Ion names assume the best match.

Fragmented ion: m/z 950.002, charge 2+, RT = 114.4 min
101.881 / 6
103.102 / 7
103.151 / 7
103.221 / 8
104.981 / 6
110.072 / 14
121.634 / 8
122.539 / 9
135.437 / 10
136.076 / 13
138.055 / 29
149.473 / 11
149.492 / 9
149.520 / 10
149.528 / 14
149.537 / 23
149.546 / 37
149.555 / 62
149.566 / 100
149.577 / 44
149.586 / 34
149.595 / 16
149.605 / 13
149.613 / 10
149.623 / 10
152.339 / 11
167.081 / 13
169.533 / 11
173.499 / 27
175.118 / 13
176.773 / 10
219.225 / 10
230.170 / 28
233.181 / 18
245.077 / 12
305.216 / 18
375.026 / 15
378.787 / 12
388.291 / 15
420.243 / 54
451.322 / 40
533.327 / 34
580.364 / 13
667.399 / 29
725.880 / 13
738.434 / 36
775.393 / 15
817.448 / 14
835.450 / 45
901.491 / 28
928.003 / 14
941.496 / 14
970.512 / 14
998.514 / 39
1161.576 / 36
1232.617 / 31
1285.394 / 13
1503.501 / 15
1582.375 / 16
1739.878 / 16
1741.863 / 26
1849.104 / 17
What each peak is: y1 at 451.322, y2 at 580.364, y3 at 667.399, y4 at 738.434, y5 at 901.491, b1 at 420.243, b2 at 533.327, b5 at 835.450, b6 at 998.514, b7 at 1161.576, b8 at 1232.617, b5-H2O at 817.448, prec-NH3^2 at 941.496, imm. Y at 136.076, whole tag at 305.216
First choice: [TMTpro]-DISTNYYASQ[Deamidated]K[TMTpro]
Probability correct: 99%
Also possible: nothing close
Modifications: a TMTpro tag on the N-terminus, deamidation on Q10 and a TMTpro tag on K11 | Molecular formula: C72[13C]14H133N15[15N]4O28 | Share of listed intensity explained: 34% | Backbone bonds with an ion: 8 of 10 | Protein match: Endoplasmin (Hsp90b1, P08113) | Protein positions: 672-682 | Species: Mus musculus | Precursor neutral mass: 1897.989 Da

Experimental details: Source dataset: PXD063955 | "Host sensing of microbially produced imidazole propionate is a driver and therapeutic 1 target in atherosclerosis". Sample: Mus musculus. The peptides come from proteins digested with trypsin. Instrument and fragmentation method: Orbitrap Fusion, HCD.